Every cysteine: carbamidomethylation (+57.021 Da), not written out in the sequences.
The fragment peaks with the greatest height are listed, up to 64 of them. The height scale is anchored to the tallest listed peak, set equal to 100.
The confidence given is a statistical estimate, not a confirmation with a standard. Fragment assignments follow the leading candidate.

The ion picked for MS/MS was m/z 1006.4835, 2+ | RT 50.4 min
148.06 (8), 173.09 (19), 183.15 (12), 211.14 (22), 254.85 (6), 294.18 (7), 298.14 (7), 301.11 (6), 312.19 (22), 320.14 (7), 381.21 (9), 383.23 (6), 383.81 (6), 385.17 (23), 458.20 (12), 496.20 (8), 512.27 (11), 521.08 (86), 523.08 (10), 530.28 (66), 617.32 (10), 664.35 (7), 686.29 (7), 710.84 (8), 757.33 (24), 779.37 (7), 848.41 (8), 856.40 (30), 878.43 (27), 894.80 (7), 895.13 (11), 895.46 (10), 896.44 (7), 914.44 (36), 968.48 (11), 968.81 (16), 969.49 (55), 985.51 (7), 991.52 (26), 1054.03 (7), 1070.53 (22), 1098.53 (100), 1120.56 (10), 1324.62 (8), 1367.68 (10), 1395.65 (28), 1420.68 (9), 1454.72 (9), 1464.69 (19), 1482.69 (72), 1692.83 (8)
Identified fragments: 148.06: y1 +E | 320.14: y3 +TA | 530.28: y5 +PL | 617.32: y6 +S | 914.44: y9 +PEA | 458.20: b4 | 686.29: b6 +PM | 757.33: b7 +A | 856.40: b8 +V | 969.49: b9 +I | 1098.53: b10 +E | 1324.62: b12 +PE | 1395.65: b13 +A | 1482.69: b14 +S | 1692.83: b16 +PL | 512.27: y5-H2O | 896.44: y9-H2O | 1464.69: b14-H2O | 1070.53: a10 | 173.09: internal TA | 183.15: internal PL-CO | 211.14: internal PL | 294.18: internal PLT-H2O | 298.14: internal PEA | 312.19: internal PLT | 383.23: internal PLTA | 385.17: internal PEAS
Peptide matches:
1) GERDPMAVIEPEASPLTAE [very strong]
Elemental formula: C85H138N22O32S
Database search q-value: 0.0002
Organism: Caulobacter vibrioides
Precursor neutral mass: 2010.952 Da
Specificity: one end was not made by the enzyme

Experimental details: The biological source of the sample is Caulobacter vibrioides. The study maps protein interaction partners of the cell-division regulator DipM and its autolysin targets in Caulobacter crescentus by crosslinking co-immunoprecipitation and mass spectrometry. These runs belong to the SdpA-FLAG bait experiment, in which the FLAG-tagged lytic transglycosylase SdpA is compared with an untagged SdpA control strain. Sample details: strain: NA1000 derivative; material: cells; extract: anti-FLAG co-immunoprecipitation after formaldehyde crosslinking. Protease used: trypsin. MS instrument: Q Exactive Plus | fragmentation: HCD.